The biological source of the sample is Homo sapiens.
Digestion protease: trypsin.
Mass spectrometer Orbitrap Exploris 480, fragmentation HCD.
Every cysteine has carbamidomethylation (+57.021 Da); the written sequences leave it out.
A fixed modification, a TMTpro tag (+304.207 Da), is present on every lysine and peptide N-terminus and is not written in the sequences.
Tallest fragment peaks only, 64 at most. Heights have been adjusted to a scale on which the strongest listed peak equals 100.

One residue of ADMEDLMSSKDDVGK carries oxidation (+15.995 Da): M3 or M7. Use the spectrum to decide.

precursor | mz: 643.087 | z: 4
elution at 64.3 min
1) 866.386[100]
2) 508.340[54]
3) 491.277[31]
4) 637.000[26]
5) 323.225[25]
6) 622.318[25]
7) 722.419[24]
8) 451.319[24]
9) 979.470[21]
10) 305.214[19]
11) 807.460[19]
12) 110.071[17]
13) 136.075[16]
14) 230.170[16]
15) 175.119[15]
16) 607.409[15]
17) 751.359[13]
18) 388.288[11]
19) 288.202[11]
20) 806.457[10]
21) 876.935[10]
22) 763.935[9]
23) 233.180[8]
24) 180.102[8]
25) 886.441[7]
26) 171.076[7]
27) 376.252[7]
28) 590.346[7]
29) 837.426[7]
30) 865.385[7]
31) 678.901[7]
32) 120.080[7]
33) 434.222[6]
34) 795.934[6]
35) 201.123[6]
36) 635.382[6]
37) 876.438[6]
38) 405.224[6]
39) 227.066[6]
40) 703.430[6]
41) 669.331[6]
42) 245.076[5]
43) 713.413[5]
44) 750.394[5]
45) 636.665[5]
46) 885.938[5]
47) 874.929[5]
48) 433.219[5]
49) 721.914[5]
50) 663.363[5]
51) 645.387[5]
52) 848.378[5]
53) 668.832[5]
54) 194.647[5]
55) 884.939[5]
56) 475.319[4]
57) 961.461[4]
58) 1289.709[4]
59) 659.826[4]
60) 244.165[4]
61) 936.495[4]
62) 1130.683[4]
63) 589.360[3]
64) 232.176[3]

The modification is on M7: ADMEDLM[Oxidation]SSKDDVGK. With the modification on M7 there is a fit to b_3 at 622.318, b_5 at 866.386 and b_6 at 979.470; with it on M3 there is not.

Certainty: 99%
Interpreted peaks:
- 227.07: int(ED-H2O)
- 245.08: int(ED)
- 305.21: tag ion
- 376.25: b_1
- 451.32: y_1
- 491.28: b_2
- 508.34: y_2
- 607.41: y_3
- 622.32: b_3
- 635.38: y_6 2+
- 663.36: int(KDD)
- 678.90: y_7 2+
- 713.41: y_8-H2O 2+
- 722.42: y_8 2+
- 750.39: int(SKDD)
- 751.36: b_4
- 763.94: y_9-CH4SO 2+
- 795.93: y_9 2+
- 848.38: b_5-H2O
- 866.39: b_5
- 961.46: b_6-H2O
- 979.47: b_6